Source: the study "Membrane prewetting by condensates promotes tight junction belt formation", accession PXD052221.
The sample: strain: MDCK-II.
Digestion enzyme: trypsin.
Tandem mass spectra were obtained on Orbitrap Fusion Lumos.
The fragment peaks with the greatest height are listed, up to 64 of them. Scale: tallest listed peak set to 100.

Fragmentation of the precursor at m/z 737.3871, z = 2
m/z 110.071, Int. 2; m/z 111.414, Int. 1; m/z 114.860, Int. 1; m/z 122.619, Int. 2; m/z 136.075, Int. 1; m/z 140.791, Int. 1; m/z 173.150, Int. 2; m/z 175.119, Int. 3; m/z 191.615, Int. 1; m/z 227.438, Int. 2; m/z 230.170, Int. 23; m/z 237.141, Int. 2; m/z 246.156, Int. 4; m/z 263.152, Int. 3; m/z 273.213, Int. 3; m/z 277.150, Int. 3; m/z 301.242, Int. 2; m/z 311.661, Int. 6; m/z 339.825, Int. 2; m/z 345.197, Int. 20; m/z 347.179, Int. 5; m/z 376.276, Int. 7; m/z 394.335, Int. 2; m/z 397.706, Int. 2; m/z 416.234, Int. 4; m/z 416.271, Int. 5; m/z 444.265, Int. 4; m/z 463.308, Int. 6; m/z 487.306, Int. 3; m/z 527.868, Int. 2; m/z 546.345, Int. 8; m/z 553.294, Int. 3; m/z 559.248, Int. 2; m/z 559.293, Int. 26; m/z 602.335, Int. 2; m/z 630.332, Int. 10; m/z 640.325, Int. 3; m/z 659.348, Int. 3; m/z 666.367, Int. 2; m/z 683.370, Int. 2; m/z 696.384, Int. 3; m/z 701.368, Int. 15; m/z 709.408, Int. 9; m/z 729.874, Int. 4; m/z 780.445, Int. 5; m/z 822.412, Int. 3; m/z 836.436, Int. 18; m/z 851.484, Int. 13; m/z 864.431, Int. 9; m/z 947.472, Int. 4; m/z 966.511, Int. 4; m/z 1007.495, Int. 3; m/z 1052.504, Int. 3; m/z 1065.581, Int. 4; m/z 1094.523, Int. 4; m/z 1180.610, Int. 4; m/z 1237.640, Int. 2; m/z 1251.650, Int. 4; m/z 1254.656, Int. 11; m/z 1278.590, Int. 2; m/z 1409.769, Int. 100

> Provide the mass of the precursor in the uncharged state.
1472.760 Da, where the mass equals 2 times (m/z − 1.00728).

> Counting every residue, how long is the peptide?
Residue count: 9.

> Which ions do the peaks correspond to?
376.276 y1 +K[TMT6plex], 463.308 y2 +S, 345.197 b1 +[TMT6plex]-D, 444.265 b2 +V, 559.293 b3 +D, 630.332 b4 +A, 701.368 b5 +A, 864.431 b6 +Y, 546.345 y3-CH4SO, 709.408 y4-CH4SO, 780.445 y5-CH4SO, 851.484 y6-CH4SO, 966.511 y7-CH4SO, 1065.581 y8-CH4SO, 947.472 b7-CH4SO, 416.271 a2, 602.335 a4, 836.436 a6, 136.075 immonium Y, 230.170 tag ion

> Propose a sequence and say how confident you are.
[TMT6plex]-DVDAAYM[Oxidation]SK[TMT6plex]
Match confidence: 0.99
Lower-ranked matches: none close

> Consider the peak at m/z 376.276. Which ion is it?
The peak at m/z 376.276 is the ion y1, which here means the last residue (K), charge 1+.